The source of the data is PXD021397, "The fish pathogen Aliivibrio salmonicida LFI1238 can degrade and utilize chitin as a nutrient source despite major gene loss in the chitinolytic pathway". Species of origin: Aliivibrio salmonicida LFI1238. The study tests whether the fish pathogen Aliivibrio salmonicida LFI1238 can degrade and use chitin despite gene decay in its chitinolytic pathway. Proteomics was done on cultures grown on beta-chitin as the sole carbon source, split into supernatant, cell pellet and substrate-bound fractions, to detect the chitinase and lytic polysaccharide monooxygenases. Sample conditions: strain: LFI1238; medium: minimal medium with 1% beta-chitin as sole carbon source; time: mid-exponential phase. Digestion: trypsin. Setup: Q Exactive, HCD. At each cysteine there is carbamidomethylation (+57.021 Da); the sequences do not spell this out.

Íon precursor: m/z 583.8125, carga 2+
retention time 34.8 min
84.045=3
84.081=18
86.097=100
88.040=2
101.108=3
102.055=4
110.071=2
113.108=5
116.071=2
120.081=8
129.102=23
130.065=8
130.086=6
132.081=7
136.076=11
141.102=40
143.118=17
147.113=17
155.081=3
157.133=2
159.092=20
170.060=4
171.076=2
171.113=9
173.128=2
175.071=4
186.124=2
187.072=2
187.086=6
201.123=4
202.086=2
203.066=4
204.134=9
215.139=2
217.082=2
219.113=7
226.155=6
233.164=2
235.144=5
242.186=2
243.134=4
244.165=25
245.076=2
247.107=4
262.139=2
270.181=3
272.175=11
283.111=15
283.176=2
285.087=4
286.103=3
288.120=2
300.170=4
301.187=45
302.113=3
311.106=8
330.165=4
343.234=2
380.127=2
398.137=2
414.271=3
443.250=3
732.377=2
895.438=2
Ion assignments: [(86.097, "imm. L/I"), (301.187, "y3"), (129.102, "y1-H2O"), (84.081, "imm. K-NH3"), (147.113, "y1"), (283.111, "a2"), (136.076, "imm. Y"), (204.134, "y2"), (311.106, "b2"), (130.086, "y1-NH3"), (243.134, "int LE"), (102.055, "imm. E"), (201.123, "int SL"), (330.165, "int SLE"), (247.107, "b2-CH4SO"), (414.271, "y4"), (84.045, "imm. E-H2O"), (443.250, "int SLEI"), (101.108, "imm. K"), (155.081, "int PG"), (283.176, "y3-H2O"), (186.124, "y2-H2O"), (398.137, "b3"), (173.128, "int SL-CO"), (215.139, "int LE-CO"), (380.127, "b3-H2O")]
Best match: M[+15.9949]YSLEIIPGK - 0.99
Elemental formula: C53H87N11O16S
Theoretical neutral mass: 1165.6053 Da
Precursor error: +4.4 ppm
Share of listed intensity explained: 56%
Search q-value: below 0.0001
Taxon: Aliivibrio salmonicida
Stretches of unproven order: M1-Y2, L4-I6